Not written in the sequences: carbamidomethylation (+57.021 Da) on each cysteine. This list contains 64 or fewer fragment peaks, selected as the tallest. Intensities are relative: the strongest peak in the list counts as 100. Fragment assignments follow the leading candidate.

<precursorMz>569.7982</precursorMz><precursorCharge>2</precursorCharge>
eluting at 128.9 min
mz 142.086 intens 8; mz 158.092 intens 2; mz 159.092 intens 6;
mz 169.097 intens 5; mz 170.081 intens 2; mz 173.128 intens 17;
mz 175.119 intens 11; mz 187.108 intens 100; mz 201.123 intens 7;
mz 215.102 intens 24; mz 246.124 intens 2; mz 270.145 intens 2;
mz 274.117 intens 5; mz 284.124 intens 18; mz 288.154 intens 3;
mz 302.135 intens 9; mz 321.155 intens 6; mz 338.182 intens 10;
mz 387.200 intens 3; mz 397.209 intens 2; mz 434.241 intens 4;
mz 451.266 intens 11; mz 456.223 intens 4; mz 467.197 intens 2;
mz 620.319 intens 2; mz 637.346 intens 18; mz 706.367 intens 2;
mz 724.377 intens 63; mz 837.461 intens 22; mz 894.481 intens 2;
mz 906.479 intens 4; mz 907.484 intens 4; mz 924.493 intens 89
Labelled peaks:
187.108	a2
924.493	y7
724.377	y5
215.102	b2
837.461	y6
284.124	b3-H2O
637.346	y4
173.128	int(SL-CO)
175.119	y1
451.266	y3
338.182	y2
302.135	b3
201.123	int(SL)
321.155	y2-NH3
159.092	Imm-W
274.117	int(SW)
907.484	y7-H2O 13C
906.479	y7-H2O
434.241	y3-NH3
387.200	int(LSW)
288.154	int(SLS)
270.145	int(SLS-H2O)
397.209	b4-H2O
620.319	y4-NH3
246.124	int(SW-CO)
706.367	y5-H2O
158.092	y1-NH3
What it could be:
1. DVSLSWLYR: 99%
Calculated mass: 1137.5819 Da | Precursor error: -0.0 ppm | Bond coverage: 7 of 8 | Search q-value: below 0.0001 | Measured neutral mass: 1137.582 Da

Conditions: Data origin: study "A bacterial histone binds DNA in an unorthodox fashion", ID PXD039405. Conditions of this sample: organism: Bdellovibrio bacteriovorus; material: cells; extract: whole cell extract; method: Q Exactive, HCD, 120 min gradient. The sample was digested using trypsin. Fragmentation technique: HCD.